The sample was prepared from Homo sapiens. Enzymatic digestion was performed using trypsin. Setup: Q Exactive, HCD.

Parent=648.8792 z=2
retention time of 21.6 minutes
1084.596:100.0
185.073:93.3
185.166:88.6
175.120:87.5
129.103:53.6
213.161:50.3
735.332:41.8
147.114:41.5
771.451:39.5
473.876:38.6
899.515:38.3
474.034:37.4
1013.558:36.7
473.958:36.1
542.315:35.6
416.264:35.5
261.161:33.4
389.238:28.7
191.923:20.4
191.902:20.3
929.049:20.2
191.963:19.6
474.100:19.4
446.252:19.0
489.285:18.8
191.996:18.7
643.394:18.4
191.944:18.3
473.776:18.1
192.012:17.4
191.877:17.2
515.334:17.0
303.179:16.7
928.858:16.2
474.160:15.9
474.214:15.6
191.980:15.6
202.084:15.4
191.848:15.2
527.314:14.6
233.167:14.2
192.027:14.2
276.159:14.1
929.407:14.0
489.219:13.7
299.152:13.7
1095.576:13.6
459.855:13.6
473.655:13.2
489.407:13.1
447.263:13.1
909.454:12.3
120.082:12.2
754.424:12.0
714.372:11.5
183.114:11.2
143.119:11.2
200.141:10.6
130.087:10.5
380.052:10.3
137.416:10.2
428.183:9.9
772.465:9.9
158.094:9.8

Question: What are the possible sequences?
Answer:
* VIANQQQVLQR, probability 0.99

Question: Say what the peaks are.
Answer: 158.094 y1-NH3 | 175.120 y1 | 185.166 a2 | 213.161 b2 | 303.179 y2 | 416.264 y3 | 515.334 y4 | 643.394 y5 | 754.424 y6-NH3 | 771.451 y6 | 899.515 y7 | 1013.558 y8 | 1084.596 y9